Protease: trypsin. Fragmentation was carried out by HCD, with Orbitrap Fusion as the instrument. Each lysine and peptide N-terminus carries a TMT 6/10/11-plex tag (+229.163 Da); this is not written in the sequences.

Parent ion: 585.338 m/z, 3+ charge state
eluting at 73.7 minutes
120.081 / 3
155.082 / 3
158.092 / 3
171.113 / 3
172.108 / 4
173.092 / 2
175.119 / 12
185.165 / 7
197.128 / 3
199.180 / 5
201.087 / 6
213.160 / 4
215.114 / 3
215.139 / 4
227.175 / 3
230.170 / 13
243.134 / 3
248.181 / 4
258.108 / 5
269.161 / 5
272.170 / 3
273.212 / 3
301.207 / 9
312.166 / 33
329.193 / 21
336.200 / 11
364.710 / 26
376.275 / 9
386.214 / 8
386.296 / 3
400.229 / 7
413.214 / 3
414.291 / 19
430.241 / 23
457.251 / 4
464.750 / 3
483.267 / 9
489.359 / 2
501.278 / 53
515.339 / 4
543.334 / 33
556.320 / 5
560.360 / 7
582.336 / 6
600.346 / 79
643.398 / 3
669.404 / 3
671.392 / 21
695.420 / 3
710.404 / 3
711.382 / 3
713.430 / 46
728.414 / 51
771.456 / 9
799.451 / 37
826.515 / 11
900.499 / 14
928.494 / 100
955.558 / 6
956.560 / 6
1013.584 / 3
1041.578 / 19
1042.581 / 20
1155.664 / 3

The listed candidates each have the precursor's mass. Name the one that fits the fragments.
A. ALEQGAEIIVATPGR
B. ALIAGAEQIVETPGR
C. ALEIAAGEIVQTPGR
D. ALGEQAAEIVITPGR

The answer is A. The b and y ion matches total 16 for A, 6 for B, 6 for C and 11 for D.

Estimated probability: 99%
Peak labels: y1 at 175.119 | y3 at 329.193 | y4 at 430.241 | y5 at 501.278 | y6 at 600.346 | y7 at 713.430 | y8 at 826.515 | y9 at 955.558 | b1 at 301.207 | b2 at 414.291 | b3 at 543.334 | b4 at 671.392 | b5 at 728.414 | b6 at 799.451 | b7 at 928.494 | b8 at 1041.578 | y1-NH3 at 158.092 | y2-NH3 at 215.114 | y3-NH3 at 312.166 | y4-NH3 at 413.214 | y5-H2O at 483.267 | y6-H2O at 582.336 | y7-H2O at 695.420 | b5-H2O at 710.404 | b5-NH3 at 711.382 | a1 at 273.212 | a2 at 386.296 | a3 at 515.339 | a4 at 643.398 | a6 at 771.456 | a7 at 900.499 | a8 at 1013.584 | PG internal at 155.082 | VA internal at 171.113 | AT internal at 173.092 | IV-CO internal at 185.165 | II-CO internal at 199.180 | AE internal at 201.087 | IV internal at 213.160 | LE-CO internal at 215.139 | II internal at 227.175 | LE internal at 243.134 | EQ internal at 258.108 | whole tag at 230.170 | y9 13C at 956.560 | b8 13C at 1042.581